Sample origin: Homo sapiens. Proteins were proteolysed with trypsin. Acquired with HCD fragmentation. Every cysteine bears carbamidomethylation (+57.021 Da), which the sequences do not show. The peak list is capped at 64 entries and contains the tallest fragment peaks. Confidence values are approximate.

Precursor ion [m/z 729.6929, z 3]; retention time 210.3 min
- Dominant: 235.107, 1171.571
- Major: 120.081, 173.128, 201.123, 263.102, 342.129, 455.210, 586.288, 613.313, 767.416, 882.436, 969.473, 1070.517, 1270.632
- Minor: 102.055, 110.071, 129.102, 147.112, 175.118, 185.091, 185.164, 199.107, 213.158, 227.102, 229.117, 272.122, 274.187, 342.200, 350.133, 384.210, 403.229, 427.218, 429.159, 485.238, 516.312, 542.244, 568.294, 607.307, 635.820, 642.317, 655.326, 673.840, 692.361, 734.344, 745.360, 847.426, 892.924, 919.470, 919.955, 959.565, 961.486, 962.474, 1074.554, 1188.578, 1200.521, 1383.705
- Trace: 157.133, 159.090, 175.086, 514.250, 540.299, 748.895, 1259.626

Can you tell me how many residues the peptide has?
Its length is 19 residues.

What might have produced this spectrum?
1. DFSPEDIIVTTSN[Deamidated]NHIEVR (firm)

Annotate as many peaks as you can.
mz,ion
102.055,E immonium
110.071,H immonium
120.081,F immonium
173.128,VT-CO internal
175.118,y1
185.091,SP internal
185.164,IV-CO internal
199.107,PE-CO internal
201.123,VT internal
213.158,IV internal
227.102,PE internal
229.117,DI internal
235.107,a2
263.102,b2
274.187,y2
342.129,PED internal
342.200,DII internal
350.133,b3
384.210,y6²⁺
403.229,y3
429.159,SPED internal
455.210,PEDI internal
485.238,y8²⁺
516.312,y4
568.294,PEDII internal
586.288,y10²⁺
613.313,y16³⁺
635.820,y11²⁺
692.361,y12²⁺
748.895,y13²⁺
767.416,y6
882.436,y7
892.924,b16²⁺
919.470,y16²⁺
969.473,y8
1070.517,y9
1171.571,y10
1270.632,y11
1383.705,y12